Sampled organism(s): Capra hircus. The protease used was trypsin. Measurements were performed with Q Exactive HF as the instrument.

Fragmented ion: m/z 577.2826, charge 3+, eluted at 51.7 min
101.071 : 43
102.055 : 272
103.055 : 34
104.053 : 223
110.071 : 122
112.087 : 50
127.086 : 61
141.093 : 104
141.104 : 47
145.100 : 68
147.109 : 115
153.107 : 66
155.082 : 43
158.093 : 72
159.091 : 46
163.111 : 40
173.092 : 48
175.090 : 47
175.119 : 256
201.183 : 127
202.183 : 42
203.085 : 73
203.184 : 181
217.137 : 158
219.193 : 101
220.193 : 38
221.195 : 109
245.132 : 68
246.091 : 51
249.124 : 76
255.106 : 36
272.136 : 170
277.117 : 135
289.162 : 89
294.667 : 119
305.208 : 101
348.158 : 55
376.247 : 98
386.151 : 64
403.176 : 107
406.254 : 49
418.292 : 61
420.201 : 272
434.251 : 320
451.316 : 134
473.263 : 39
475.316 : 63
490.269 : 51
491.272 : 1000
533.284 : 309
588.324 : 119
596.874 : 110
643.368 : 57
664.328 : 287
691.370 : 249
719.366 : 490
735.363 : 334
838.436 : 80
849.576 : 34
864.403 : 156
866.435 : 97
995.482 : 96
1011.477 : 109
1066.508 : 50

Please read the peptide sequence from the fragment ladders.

Precursor (3+) at m/z 577.2826: neutral mass 1728.826 Da.

The y series goes from the C-terminus, and its starting value is water plus a proton (19.018):
y1 175.119: +156.101 = R
y2 289.162: +114.043 = N
y3 420.201: +131.039 = M
y4 533.284: +113.083 = L/I
y5 664.328: +131.044 = M
y6 735.363: +71.035 = A
y7 864.403: +129.040 = E
y8 1011.477: +147.074 = F
MH+ exceeds the last y ion by 718.36, corresponding to residues left unassigned

Start at 1.007 (a proton) and follow the b series from the N-terminus:
b1 434.251: +433.244 = E with the terminal +304.21
b2 491.272: +57.021 = G
b3 588.324: +97.052 = P
b4 719.366: +131.042 = M
b5 866.435: +147.069 = F
b6 995.482: +129.047 = E
b7 1066.508: +71.026 = A

So the match is (+304.21)-EGPMFEAMIMNR, and its mass works out to 1728.830 Da. Caveat: nothing in these steps tells L from I.

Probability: 99%
Peaks accounted for: y1 175.119; y2 289.162; y3 420.201; y4 533.284; y5 664.328; y6 735.363; y7 864.403; y8 1011.477; b1 434.251; b2 491.272; b3 588.324; b4 719.366; b5 866.435; b6 995.482; b7 1066.508; y1-NH3 158.093; y2-NH3 272.136; y3-NH3 403.176; b2-H2O 473.263; a1 406.254; a4 691.370; a5 838.436; internal GP-CO 127.086; internal GP 155.082; internal AM-CO 175.090; internal AM 203.085; internal MI-CO 217.137; internal MI 245.132; internal MN 246.091; internal FE-CO 249.124; internal FE 277.117; E immonium 102.055; M immonium 104.053; R-NH3 immonium 112.087